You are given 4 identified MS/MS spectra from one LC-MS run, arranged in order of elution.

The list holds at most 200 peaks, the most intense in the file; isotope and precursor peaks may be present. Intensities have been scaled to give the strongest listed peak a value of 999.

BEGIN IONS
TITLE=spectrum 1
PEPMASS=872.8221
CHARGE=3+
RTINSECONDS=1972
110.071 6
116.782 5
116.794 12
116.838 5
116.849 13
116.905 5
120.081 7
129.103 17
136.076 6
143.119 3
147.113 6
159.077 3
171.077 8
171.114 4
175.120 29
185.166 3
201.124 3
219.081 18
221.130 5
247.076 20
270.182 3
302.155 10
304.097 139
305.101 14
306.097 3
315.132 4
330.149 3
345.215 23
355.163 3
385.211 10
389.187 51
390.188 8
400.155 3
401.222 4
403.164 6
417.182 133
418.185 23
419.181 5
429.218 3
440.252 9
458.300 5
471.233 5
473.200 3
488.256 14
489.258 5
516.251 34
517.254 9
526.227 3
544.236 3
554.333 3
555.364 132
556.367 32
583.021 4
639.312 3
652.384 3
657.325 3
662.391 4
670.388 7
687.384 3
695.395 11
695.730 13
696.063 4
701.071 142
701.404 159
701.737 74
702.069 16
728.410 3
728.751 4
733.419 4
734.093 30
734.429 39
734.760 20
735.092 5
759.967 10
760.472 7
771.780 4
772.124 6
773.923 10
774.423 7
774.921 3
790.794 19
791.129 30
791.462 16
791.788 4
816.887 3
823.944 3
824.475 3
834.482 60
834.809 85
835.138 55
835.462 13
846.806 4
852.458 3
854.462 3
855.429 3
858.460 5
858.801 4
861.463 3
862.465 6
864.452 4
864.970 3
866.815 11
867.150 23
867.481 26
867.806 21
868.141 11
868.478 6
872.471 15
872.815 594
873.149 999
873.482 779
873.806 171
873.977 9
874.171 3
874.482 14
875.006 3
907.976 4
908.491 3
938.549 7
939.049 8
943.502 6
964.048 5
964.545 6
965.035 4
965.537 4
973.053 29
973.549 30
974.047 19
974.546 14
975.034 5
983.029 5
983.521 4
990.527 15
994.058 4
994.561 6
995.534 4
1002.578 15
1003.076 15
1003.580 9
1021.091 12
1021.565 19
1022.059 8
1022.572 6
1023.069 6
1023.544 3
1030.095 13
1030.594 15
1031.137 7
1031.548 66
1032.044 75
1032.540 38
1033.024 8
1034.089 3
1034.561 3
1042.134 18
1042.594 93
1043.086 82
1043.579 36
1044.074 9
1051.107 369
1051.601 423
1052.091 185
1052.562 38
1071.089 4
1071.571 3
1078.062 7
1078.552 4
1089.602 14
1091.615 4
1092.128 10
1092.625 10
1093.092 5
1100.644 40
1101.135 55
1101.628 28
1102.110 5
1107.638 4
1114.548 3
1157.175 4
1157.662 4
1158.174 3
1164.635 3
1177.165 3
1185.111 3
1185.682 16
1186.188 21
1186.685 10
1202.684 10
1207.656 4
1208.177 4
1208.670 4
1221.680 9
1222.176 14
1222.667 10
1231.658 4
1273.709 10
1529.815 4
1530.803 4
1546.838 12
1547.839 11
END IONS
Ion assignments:
m/z 175.120: y1 +R
m/z 555.364: y5
m/z 670.388: y6 +D
m/z 554.333: y10(2+)
m/z 759.967: y14(2+)
m/z 824.475: y15(2+) +E
m/z 938.549: y17(2+) +EV
m/z 1002.578: y19(2+) +GA
m/z 1051.107: y20(2+) +P
m/z 1100.644: y21(2+) +V
m/z 1157.175: y22(2+) +L
m/z 1185.682: y23(2+) +G
m/z 790.794: y23(3+)
m/z 247.076: b2 +DM
m/z 304.097: b3 +G
m/z 417.182: b4 +L
m/z 516.251: b5 +V
m/z 1031.548: b20(2+)
m/z 1221.680: b24(2+)
m/z 652.384: y6-18
m/z 994.058: y19-17(2+)
m/z 1042.594: y20-17(2+)
m/z 1091.615: y21-18(2+)
m/z 1092.128: y21-17(2+)
m/z 1177.165: y23-17(2+)
m/z 965.035: b19-18(2+)
m/z 1071.571: b21-17(2+)
m/z 219.081: a2
m/z 389.187: a4
m/z 488.256: a5
m/z 866.815: prec-18(3+)
m/z 867.150: prec-17(3+)
m/z 872.815: prec(3+)
m/z 143.119: GL-28 internal
m/z 171.114: GL internal
m/z 270.182: GLV internal
m/z 302.155: MGL internal
m/z 355.163: PGAE internal
m/z 385.211: EVVG internal
m/z 401.222: MGLV internal
m/z 305.101: b3+i
m/z 390.188: a4+i
m/z 418.185: b4+i
m/z 489.258: a5+i
m/z 517.254: b5+i
m/z 556.367: y5+i
m/z 760.472: y14(2+)+i
m/z 791.129: y23(3+)+i
m/z 791.462: y23(3+)+2i
m/z 867.481: prec-17(3+)+i
m/z 873.149: prec(3+)+i
m/z 873.482: prec(3+)+2i
m/z 939.049: y17(2+)+i
m/z 965.537: b19-18(2+)+i
m/z 994.561: y19-17(2+)+i
m/z 1003.076: y19(2+)+i
m/z 1003.580: y19(2+)+2i
m/z 1032.044: b20(2+)+i
m/z 1032.540: b20(2+)+2i
m/z 1051.601: y20(2+)+i
m/z 1092.625: y21-17(2+)+i
m/z 1186.188: y23(2+)+i
m/z 1186.685: y23(2+)+2i
m/z 1222.176: b24(2+)+i
m/z 1222.667: b24(2+)+2i
Candidate peptides:
1) DMGLVPGAEVEVVGRAPLRDPVALR (fairly confident)
Neutral mass: 2615.444 Da

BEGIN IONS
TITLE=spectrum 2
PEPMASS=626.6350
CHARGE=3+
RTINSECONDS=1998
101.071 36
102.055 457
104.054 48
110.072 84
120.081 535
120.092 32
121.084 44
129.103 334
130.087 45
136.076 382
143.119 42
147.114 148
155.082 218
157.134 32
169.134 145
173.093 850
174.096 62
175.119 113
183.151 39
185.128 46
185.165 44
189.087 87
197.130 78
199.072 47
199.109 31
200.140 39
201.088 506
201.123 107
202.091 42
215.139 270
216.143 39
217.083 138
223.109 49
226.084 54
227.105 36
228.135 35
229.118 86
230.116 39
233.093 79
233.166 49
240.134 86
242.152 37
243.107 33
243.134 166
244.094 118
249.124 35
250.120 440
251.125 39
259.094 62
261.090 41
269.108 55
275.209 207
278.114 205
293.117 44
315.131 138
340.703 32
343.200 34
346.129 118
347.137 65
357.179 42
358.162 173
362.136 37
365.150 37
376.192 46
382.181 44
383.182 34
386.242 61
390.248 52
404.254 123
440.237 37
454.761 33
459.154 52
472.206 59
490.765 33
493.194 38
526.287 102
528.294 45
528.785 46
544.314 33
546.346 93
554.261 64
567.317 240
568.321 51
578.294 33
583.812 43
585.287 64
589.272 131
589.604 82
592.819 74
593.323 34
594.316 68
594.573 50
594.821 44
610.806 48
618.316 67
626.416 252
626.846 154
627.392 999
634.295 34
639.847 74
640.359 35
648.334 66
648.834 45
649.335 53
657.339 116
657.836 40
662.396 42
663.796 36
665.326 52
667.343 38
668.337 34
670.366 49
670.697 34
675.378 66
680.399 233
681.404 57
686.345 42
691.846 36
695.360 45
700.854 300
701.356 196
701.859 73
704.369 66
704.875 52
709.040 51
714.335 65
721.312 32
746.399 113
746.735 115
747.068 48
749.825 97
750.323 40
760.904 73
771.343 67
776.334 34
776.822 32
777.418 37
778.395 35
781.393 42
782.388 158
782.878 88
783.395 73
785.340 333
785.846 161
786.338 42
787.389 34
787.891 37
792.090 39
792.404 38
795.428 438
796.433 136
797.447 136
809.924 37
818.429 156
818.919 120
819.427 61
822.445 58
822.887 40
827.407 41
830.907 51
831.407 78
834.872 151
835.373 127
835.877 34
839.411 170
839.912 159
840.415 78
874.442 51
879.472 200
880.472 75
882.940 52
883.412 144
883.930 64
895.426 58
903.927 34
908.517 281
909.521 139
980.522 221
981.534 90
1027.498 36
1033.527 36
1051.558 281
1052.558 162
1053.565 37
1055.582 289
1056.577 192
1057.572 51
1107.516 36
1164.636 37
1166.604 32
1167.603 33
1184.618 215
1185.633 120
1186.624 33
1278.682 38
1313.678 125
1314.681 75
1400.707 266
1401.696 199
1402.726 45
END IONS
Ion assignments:
m/z 147.114: y1 +K
m/z 275.209: y2 +K
m/z 404.254: y3 +E
m/z 567.317: y4 +Y
m/z 680.399: y5 +L
m/z 340.703: y5(2+)
m/z 795.428: y6 +D
m/z 908.517: y7 +L
m/z 454.761: y7(2+)
m/z 1055.582: y8 +F
m/z 528.294: y8(2+)
m/z 1184.618: y9 +E
m/z 592.819: y9(2+)
m/z 1313.678: y10 +E
m/z 657.339: y10(2+)
m/z 1400.707: y11 +S
m/z 700.854: y11(2+)
m/z 782.388: y12(2+) +Y
m/z 839.411: y13(2+) +N
m/z 903.927: y14(2+) +E
m/z 201.088: b2 +AE
m/z 315.131: b3 +N
m/z 129.103: y1-18
m/z 130.087: y1-17
m/z 386.242: y3-18
m/z 662.396: y5-18
m/z 777.418: y6-18
m/z 778.395: y6-17
m/z 1166.604: y9-18
m/z 1167.603: y9-17
m/z 583.812: y9-18(2+)
m/z 648.334: y10-18(2+)
m/z 691.846: y11-18(2+)
m/z 895.426: y14-17(2+)
m/z 173.093: a2
m/z 189.087: SE-28 internal
m/z 199.072: SE-18 internal
m/z 201.123: LD-28 internal
m/z 217.083: SE internal
m/z 226.084: EN-18 internal
m/z 229.118: LD internal
m/z 244.094: EN internal
m/z 250.120: NY-28 internal
m/z 259.094: EE internal
m/z 278.114: NY internal
m/z 293.117: YE internal
m/z 346.129: SEE internal
m/z 347.137: NYS-18 internal
m/z 365.150: NYS internal
m/z 376.192: FLD internal
m/z 493.194: SEEF internal
m/z 102.055: imm(E)
m/z 120.081: imm(F)
m/z 136.076: imm(Y)
m/z 121.084: imm(F)+i
m/z 174.096: a2+i
m/z 202.091: b2+i
m/z 251.125: NY-28 internal+i
m/z 568.321: y4+i
m/z 593.323: y9(2+)+i
m/z 648.834: y10-18(2+)+i
m/z 649.335: y10-18(2+)+2i
m/z 657.836: y10(2+)+i
m/z 681.404: y5+i
m/z 701.356: y11(2+)+i
m/z 701.859: y11(2+)+2i
m/z 796.433: y6+i
m/z 839.912: y13(2+)+i
m/z 840.415: y13(2+)+2i
m/z 909.521: y7+i
m/z 1056.577: y8+i
m/z 1057.572: y8+2i
m/z 1314.681: y10+i
Candidate peptides:
1) AENYSEEFLDLYEKK (confident)
Neutral mass: 1876.883 Da

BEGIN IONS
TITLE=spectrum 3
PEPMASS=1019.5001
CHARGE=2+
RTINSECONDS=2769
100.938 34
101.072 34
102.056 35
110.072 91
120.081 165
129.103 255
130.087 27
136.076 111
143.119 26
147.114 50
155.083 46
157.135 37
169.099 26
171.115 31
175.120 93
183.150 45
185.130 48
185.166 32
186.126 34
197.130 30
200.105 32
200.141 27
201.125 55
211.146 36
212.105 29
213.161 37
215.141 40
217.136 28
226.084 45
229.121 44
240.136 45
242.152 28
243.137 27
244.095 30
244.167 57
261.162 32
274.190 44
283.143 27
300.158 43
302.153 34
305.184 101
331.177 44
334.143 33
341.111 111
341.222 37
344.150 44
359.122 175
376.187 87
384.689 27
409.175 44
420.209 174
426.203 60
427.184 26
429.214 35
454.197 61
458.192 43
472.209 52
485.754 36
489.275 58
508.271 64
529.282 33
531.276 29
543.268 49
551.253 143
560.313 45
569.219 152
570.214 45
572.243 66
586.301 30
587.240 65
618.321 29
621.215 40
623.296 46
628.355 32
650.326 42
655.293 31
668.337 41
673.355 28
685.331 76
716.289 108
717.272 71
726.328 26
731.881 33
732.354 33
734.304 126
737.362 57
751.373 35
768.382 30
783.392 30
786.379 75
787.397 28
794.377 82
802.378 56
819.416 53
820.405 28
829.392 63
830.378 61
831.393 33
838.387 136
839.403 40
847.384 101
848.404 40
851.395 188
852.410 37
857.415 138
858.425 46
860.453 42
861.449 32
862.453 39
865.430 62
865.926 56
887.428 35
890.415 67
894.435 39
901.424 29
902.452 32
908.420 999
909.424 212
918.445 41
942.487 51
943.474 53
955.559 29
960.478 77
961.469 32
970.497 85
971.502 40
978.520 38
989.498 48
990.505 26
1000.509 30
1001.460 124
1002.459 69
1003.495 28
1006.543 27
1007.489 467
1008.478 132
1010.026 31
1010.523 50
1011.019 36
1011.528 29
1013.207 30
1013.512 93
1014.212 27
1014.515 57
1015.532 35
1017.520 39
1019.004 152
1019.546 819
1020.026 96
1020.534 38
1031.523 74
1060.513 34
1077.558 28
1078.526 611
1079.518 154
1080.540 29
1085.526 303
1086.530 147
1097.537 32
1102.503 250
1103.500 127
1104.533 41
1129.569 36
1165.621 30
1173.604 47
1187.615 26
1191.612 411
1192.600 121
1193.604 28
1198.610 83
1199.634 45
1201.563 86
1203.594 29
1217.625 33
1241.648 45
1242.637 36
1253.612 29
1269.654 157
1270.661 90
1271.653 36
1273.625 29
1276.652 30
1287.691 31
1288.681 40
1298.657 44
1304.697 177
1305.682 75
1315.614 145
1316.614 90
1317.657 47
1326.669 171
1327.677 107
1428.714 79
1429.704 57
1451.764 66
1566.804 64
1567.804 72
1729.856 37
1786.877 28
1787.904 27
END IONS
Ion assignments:
m/z 147.114: y1 +K
m/z 305.184: y3 +GT
m/z 420.209: y4 +D
m/z 551.253: y5 +M
m/z 650.326: y6 +V
m/z 737.362: y7 +S
m/z 794.377: y8 +G
m/z 851.395: y9 +G
m/z 908.420: y10 +G
m/z 1007.489: y11 +V
m/z 1078.526: y12 +A
m/z 1191.612: y13 +L
m/z 1304.697: y14 +L
m/z 1451.764: y15 +F
m/z 1566.804: y16 +D
m/z 244.095: b2 +EN
m/z 359.122: b3 +D
m/z 472.209: b4 +I
m/z 587.240: b5 +D
m/z 734.304: b6 +F
m/z 847.384: b7 +L
m/z 960.478: b8 +L
m/z 129.103: y1-18
m/z 130.087: y1-17
m/z 890.415: y10-18
m/z 1060.513: y12-18
m/z 1173.604: y13-18
m/z 226.084: b2-18
m/z 341.111: b3-18
m/z 454.197: b4-18
m/z 569.219: b5-18
m/z 570.214: b5-17
m/z 716.289: b6-18
m/z 717.272: b6-17
m/z 102.056: a1
m/z 143.119: AV-28 internal
m/z 157.135: LA-28 internal
m/z 171.115: AV internal
m/z 185.130: LA internal
m/z 201.125: DI-28 internal
m/z 229.121: DI internal
m/z 261.162: FL internal
m/z 341.222: LAVG internal
m/z 344.150: DID internal
m/z 376.187: IDF internal
m/z 458.192: NDID internal
m/z 489.275: IDFL internal
m/z 120.081: imm(F)
m/z 909.424: y10+i
m/z 1567.804: y16+i
Candidate peptides:
1) ENDIDFLLAVGGGSVMDGTK (confident)
Neutral mass: 2036.986 Da

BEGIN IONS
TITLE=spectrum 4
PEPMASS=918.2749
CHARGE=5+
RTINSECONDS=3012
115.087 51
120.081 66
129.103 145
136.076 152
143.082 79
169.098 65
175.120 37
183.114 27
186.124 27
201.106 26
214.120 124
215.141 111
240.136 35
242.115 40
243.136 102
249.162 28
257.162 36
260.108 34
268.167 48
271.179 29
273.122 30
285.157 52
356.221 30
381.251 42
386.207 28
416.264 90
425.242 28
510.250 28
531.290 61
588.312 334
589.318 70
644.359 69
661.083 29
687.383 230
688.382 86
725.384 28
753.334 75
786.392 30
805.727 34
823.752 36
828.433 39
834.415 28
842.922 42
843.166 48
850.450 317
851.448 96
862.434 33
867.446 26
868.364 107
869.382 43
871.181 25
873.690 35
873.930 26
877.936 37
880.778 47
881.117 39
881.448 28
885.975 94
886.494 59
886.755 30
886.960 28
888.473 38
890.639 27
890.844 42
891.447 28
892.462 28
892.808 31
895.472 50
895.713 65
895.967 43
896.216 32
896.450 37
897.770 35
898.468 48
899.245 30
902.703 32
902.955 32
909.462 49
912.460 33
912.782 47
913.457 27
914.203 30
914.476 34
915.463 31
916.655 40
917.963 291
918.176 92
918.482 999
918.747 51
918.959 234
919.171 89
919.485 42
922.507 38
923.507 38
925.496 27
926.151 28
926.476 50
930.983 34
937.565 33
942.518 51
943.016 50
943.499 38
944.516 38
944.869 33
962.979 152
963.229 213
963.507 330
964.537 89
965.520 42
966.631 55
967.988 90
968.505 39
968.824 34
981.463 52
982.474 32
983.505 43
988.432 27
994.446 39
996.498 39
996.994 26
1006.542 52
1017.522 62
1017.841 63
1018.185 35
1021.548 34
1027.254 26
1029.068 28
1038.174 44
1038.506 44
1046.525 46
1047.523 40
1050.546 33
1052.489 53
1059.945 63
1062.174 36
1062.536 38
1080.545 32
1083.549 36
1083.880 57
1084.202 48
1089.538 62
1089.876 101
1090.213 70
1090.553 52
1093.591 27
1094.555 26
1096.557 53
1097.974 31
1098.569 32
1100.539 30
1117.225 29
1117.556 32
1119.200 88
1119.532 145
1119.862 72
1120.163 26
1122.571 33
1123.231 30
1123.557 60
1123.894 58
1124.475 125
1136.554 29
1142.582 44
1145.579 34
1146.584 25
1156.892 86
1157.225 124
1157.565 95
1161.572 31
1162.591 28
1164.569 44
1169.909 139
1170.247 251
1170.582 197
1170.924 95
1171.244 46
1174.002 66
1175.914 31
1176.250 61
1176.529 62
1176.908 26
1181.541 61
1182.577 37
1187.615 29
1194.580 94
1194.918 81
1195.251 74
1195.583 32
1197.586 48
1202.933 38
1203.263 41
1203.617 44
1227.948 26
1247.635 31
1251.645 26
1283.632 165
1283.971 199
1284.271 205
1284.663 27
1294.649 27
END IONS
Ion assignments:
m/z 175.120: y1 +R
m/z 416.264: y4 +GIA
m/z 531.290: y5 +D
m/z 588.312: y6 +G
m/z 687.383: y7 +V
m/z 850.450: y8 +Y
m/z 842.922: y16(2+)
m/z 260.108: b2 +MQ
m/z 943.499: b8
m/z 885.975: b15(2+)
m/z 942.518: b16(2+) +I
m/z 1006.542: b17(2+) +Q
m/z 892.462: b22(3+)
m/z 925.496: b23(3+) +V
m/z 968.505: b24(3+) +E
m/z 1017.522: b25(3+) +M(+15.99)
m/z 1046.525: b26(3+) +S
m/z 1089.538: b27(3+) +E
m/z 1123.231: b28(3+) +T
m/z 1175.914: b30(3+) +GT
m/z 834.415: y16-17(2+)
m/z 1187.615: b20-17(2+)
m/z 1251.645: b21-17(2+)
m/z 356.221: IIE internal
m/z 136.076: imm(Y)
m/z 589.318: y6+i
m/z 688.382: y7+i
m/z 851.448: y8+i
m/z 943.016: b16(2+)+i
m/z 1089.876: b27(3+)+i
m/z 1090.213: b27(3+)+2i
m/z 1090.553: b27(3+)+3i
m/z 1123.557: b28(3+)+i
m/z 1123.894: b28(3+)+2i
m/z 1176.250: b30(3+)+i
Candidate peptides:
1) MQIKAEEISKIIEEQIQSYEQRVEM(+15.99)SETGTVLYVGDGIAR (fairly confident)
Neutral mass: 4586.338 Da

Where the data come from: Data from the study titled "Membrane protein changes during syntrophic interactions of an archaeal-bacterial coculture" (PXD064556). Species in the dataset: Nitratidesulfovibrio vulgaris str. Hildenborough and Methanococcus maripaludis S2. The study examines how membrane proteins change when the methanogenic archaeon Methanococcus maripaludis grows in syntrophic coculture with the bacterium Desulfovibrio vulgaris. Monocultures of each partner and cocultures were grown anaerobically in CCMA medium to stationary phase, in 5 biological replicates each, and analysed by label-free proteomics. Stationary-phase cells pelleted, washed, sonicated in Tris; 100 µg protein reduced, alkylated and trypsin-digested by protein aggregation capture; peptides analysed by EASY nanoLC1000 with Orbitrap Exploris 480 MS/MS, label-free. The sample: material: whole cells; medium: CCMA medium, anaerobic, 37 °C; time: stationary phase. Digestion of the proteins employed trypsin. Acquisition details: instrument Orbitrap Exploris 480, fragmentation HCD.